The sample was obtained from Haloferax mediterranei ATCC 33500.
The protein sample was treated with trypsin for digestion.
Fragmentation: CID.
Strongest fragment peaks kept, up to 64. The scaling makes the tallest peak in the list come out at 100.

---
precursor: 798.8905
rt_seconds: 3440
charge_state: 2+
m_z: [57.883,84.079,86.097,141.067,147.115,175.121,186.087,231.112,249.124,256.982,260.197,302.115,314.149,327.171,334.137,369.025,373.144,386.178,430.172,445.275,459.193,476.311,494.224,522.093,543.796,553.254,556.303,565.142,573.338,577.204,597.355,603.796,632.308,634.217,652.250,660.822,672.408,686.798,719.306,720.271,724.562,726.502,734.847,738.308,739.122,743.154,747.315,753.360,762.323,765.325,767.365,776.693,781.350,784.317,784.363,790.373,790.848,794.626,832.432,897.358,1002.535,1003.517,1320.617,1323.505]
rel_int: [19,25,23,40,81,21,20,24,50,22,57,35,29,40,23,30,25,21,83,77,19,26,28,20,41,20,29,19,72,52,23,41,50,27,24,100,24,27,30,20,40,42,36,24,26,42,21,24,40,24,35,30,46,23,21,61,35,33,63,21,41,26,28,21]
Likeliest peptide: EFGGGM[Oxidation]GLC[Carbamidomethyl]VQANLK
Chance of being right: 90%
Mods: oxidation on M6 and carbamidomethylation on C9
Formula: C67H109N19O22S2
Monoisotopic mass: 1595.7436 Da
Mass error: +14.3 ppm
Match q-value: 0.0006
Organism: Haloferax mediterranei
Neutral mass: 1595.766 Da
Residues whose order the peaks leave open: E1-F2, G5-M6, A12-N13
Peaks accounted for: 84.079 -> imm. K-NH3; 86.097 -> imm. L/I; 147.115 -> y1; 186.087 -> internal AN; 249.124 -> a2; 260.197 -> y2; 334.137 -> b3; 373.144 -> b4-H2O; 430.172 -> b5-H2O; 445.275 -> y4; 556.303 -> y5-NH3; 573.338 -> y5; 577.204 -> b6-H2O; 603.796 -> y11^2+; 632.308 -> y12^2+; 634.217 -> b7-H2O; 652.250 -> b7; 660.822 -> y13^2+; 672.408 -> y6; 747.315 -> b8-H2O; 765.325 -> b8; 790.373 -> p-NH3^2+; 832.432 -> y7; 1002.535 -> y9; 1320.617 -> y13